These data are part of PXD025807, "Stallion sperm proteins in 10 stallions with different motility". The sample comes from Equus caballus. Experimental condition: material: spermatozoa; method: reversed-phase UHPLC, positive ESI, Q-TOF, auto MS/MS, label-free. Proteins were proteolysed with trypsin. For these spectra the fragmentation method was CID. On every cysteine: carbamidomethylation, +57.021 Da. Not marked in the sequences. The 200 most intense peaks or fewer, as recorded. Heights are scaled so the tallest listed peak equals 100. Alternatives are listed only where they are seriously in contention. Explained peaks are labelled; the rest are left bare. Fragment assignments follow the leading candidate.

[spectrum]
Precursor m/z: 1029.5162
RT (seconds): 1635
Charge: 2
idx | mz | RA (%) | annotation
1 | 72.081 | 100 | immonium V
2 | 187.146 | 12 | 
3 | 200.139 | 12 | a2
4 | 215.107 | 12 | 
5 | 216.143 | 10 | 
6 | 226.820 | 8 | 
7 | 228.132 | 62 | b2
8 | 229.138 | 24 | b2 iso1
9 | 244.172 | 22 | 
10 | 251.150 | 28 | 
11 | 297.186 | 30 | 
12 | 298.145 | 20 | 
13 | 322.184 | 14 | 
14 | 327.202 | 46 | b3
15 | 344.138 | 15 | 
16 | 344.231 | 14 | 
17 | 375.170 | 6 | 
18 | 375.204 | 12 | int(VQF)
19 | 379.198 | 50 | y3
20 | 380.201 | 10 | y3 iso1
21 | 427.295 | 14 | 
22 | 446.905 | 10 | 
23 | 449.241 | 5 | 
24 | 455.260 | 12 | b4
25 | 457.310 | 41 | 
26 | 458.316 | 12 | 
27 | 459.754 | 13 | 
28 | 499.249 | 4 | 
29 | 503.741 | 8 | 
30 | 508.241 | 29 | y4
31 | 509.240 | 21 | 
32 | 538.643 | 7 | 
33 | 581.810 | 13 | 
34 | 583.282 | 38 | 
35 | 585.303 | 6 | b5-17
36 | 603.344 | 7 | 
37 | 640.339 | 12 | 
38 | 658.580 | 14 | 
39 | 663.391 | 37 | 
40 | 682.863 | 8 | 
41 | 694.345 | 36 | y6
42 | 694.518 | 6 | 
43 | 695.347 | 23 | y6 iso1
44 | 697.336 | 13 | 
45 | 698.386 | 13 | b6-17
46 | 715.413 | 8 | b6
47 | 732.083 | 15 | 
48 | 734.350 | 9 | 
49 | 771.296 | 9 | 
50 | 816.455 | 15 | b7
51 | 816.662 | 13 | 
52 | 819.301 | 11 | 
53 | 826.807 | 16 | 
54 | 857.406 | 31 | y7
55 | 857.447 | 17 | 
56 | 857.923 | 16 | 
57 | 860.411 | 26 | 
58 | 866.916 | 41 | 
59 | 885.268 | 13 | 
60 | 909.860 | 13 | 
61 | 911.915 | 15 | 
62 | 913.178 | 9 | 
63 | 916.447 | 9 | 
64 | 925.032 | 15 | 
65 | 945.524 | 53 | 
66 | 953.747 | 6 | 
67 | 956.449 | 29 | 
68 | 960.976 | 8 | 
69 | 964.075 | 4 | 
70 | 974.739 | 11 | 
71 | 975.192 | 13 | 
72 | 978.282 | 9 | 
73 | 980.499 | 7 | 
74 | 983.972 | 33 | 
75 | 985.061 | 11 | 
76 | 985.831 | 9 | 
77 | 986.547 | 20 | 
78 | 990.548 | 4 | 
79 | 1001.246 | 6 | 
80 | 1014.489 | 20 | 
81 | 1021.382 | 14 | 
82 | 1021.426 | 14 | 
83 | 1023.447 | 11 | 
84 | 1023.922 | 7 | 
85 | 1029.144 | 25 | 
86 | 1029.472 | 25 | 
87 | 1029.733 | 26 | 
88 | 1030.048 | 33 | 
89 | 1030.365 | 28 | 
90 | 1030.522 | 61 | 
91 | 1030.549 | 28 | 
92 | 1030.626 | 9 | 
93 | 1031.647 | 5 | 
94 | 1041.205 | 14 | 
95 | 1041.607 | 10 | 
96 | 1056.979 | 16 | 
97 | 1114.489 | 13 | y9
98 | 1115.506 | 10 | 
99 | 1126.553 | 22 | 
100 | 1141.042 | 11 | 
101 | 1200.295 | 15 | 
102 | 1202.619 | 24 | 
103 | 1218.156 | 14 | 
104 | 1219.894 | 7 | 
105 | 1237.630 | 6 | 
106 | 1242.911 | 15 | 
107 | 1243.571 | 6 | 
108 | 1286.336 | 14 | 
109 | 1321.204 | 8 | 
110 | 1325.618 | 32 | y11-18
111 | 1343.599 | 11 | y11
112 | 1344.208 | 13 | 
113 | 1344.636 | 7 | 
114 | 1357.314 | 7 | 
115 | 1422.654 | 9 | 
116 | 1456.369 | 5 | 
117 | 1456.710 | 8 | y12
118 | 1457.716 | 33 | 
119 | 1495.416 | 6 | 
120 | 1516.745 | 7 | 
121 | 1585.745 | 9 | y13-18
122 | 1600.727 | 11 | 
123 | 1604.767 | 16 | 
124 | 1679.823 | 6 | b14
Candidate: NLVQFLTQEQYSVEMTK
Match probability: 0.99
Formula: C91H144N22O30S
Calculated monoisotopic mass: 2057.0139 Da
Precursor mass error: +1.9 ppm
Bond coverage: 11 of 16
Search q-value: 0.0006